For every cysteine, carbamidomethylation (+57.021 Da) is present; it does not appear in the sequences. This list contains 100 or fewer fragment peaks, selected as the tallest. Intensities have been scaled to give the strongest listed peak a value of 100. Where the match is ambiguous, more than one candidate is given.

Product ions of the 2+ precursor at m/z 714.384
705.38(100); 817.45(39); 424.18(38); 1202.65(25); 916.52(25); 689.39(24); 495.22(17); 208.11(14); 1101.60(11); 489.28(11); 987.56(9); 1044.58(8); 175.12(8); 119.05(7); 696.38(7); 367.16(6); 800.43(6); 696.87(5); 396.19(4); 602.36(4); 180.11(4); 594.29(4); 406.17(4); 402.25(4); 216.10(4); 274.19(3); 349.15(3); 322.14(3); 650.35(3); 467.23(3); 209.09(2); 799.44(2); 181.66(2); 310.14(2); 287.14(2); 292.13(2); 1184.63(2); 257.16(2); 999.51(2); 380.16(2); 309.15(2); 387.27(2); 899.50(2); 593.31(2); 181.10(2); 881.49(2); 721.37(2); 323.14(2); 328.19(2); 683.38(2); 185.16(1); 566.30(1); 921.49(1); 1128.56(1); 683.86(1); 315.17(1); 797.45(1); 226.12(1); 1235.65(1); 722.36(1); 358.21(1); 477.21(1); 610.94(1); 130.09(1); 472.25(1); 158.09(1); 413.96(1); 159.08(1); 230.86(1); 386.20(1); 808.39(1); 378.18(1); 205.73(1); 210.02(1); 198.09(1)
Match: QPTGGAVQSLSQVR
Confidence in the match: 99%
Elemental formula: C59H102N20O21 | Monoisotopic mass: 1426.7528 Da | Backbone bonds with an ion: 13 of 13 | Protein's organism: Mycobacterium tuberculosis | Neutral mass: 1426.753 Da | Order not shown by the fragments: none
Ions assigned: 158.09 -> y1-NH3 | 159.08 -> internal-TG | 175.12 -> y1 | 198.09 -> internal-QS-H2O | 208.11 -> b2-H2O | 209.09 -> b2-NH3 | 216.10 -> internal-QS | 226.12 -> b2 | 257.16 -> y2-NH3 | 274.19 -> y2 | 287.14 -> internal-TGGA | 309.15 -> b3-H2O | 310.14 -> b3-NH3 | 315.17 -> internal-VQS | 367.16 -> b4-NH3 | 386.20 -> internal-AVQS | 402.25 -> y3 | 424.18 -> b5-NH3 | 472.25 -> y4-NH3 | 489.28 -> y4 | 495.22 -> b6-NH3 | 594.29 -> b7-NH3 | 602.36 -> y5 | 650.35 -> y13++ | 689.39 -> y6 | 705.38 -> parent-H2O++ | 799.44 -> y7-H2O | 800.43 -> y7-NH3 | 808.39 -> b9-H2O | 817.45 -> y7 | 899.50 -> y8-NH3 | 916.52 -> y8 | 921.49 -> b10-H2O | 987.56 -> y9 | 1044.58 -> y10 | 1101.60 -> y11 | 1184.63 -> y12-H2O | 1202.65 -> y12

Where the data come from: The sample derives from Mycobacterium tuberculosis H37Rv. Cleaved with trypsin. The instrument used was Orbitrap Eclipse.